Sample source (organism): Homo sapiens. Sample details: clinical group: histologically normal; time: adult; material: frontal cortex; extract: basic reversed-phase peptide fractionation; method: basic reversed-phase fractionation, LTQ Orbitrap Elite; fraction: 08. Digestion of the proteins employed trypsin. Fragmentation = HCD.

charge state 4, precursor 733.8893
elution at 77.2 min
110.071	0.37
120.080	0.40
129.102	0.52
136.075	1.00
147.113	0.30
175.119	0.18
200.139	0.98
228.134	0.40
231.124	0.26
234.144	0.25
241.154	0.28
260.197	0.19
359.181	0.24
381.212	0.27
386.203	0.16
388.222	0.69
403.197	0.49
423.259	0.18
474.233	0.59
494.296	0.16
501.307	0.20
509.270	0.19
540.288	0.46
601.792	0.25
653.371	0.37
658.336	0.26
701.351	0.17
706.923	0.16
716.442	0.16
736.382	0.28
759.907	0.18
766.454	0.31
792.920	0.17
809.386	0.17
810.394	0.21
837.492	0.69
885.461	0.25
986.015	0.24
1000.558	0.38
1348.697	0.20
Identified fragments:
147.113: y1 +K
540.288: y4 +HQQ
653.371: y5 +L
766.454: y6 +L
837.492: y7 +A
1000.558: y8 +Y
1348.697: y11 +ANY
759.907: y13²⁺ +GI
601.792: b10²⁺
658.336: b11²⁺ +L
736.382: b13²⁺ +VG
792.920: b14²⁺ +I
885.461: b16²⁺ +AN
129.102: y1-H2O
386.203: y3-NH3
986.015: y17-NH3²⁺
110.071: imm. H
136.075: imm. Y
What it could be:
1. [Gln->pyro-Glu]-QKHPDKDLEQLVGIANYYALLHQQK (99%)
Mods: cyclisation to pyroglutamate on the N-terminus; Molecular formula: C133H206N36O39; Calculated monoisotopic mass: 2931.5243 Da; Explained intensity: 48%; Backbone bonds with an ion: 12 of 24; From protein: Sodium/calcium exchanger 2 (SLC8A2, Q9UPR5); Location: 324-348; Protein's organism: Homo sapiens; Neutral mass: 2931.528 Da; Residues the ladder does not order: Q1-Q10, A15-N16, H22-Q24